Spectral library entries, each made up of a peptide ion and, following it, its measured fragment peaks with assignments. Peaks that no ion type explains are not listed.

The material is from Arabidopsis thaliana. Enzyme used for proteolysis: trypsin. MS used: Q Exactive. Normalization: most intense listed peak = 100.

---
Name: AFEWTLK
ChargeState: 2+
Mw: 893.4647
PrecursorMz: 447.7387
moz: [147.113, 159.092, 187.143, 191.118, 215.139, 219.113, 242.186, 249.123, 260.199, 270.123, 277.118, 288.136, 298.117, 316.129, 361.243, 399.165, 417.176, 529.312, 547.323, 658.355, 676.365, 823.436]
h: [18, 8, 4, 100, 6, 22, 4, 10, 25, 8, 9, 4, 8, 7, 34, 23, 16, 4, 44, 28, 99, 33]
ion: ["y1", "immonium W", "int TL-CO", "a2", "int TL", "b2", "y2-H2O", "int FE-CO", "y2", "int WT-H2O", "int FE", "int WT", "int EW-H2O", "int EW", "y3", "int EWT-H2O", "int EWT", "y4-H2O", "y4", "y5-H2O", "y5", "y6"]
Est. probability: 0.99

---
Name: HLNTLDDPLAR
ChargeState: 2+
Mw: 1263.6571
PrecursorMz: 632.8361
moz: [175.120, 187.145, 215.140, 223.156, 228.134, 251.150, 347.182, 365.193, 456.293, 466.237, 571.322, 694.346, 809.377, 900.475, 1014.523, 1127.613]
h: [12, 4, 5, 45, 6, 47, 11, 5, 100, 4, 12, 7, 24, 11, 74, 32]
ion: ["y1", "int TL-CO", "int TL", "a2", "int LN", "b2", "b3-H2O", "b3", "y4", "b4", "y5", "b6", "b7", "y8", "y9", "y10"]
Est. probability: 0.99

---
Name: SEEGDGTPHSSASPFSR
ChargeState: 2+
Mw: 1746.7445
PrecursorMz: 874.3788
moz: [159.076, 175.118, 189.087, 217.081, 235.118, 302.100, 488.234, 506.274, 518.171, 527.756, 536.762, 575.195, 587.283, 593.304, 606.789, 615.794, 658.230, 664.336, 676.238, 701.816, 751.374, 757.333, 766.346, 838.404, 865.371, 910.347, 975.462, 997.377, 1072.516, 1155.450, 1173.564, 1230.579, 1242.477, 1402.628]
h: [2, 6, 5, 6, 4, 2, 7, 14, 5, 5, 24, 3, 4, 8, 8, 13, 7, 8, 7, 15, 16, 6, 20, 35, 49, 6, 7, 6, 100, 4, 3, 12, 5, 4]
ion: ["int GT", "y1", "a2", "b2", "int PH", "int EGD", "y9++", "y4", "b5", "y10-H2O++", "y10++", "b6", "y11++", "y5", "y12-H2O++", "y12++", "b7-H2O", "y6", "b7", "y14++", "y7", "y15-H2O++", "y15++", "y8", "parent-H2O++", "b9", "y9", "b10", "y10", "b12", "y11", "y12", "b13", "y14"]
Est. probability: 0.99

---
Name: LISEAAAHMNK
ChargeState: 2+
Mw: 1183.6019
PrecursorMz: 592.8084
moz: [147.113, 189.086, 199.181, 201.124, 209.104, 217.082, 227.176, 261.156, 269.106, 280.141, 288.119, 314.207, 392.197, 479.725, 529.255, 600.292, 671.333, 742.366, 871.407, 958.439, 1071.525]
h: [6, 3, 59, 4, 3, 5, 18, 5, 3, 2, 6, 3, 6, 11, 12, 11, 13, 21, 6, 100, 5]
ion: ["y1", "int SE-CO", "a2", "int IS", "int AH", "int SE", "b2", "y2", "int HM", "int AAH", "int SEA", "b3", "y3", "y9++", "y4", "y5", "y6", "y7", "y8", "y9", "y10"]
Est. probability: 0.99

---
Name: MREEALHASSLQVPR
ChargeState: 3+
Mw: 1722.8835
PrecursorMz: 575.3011
moz: [175.118, 185.128, 201.123, 228.134, 255.144, 272.171, 434.210, 469.728, 497.775, 499.300, 513.245, 547.756, 569.296, 612.378, 617.267, 702.361, 730.353, 786.443, 857.483, 977.512]
h: [16, 7, 34, 5, 9, 12, 61, 28, 19, 10, 19, 16, 33, 11, 18, 44, 100, 70, 73, 15]
ion: ["y1", "int AL", "int SL", "int QV", "y2-NH3", "y2", "b7++", "b8++", "y9++", "y4", "b9++", "b10-H2O++", "parent-H2O+++", "y5", "b5", "a6", "b6", "y7", "y8", "y9-NH3"]
Est. probability: 0.99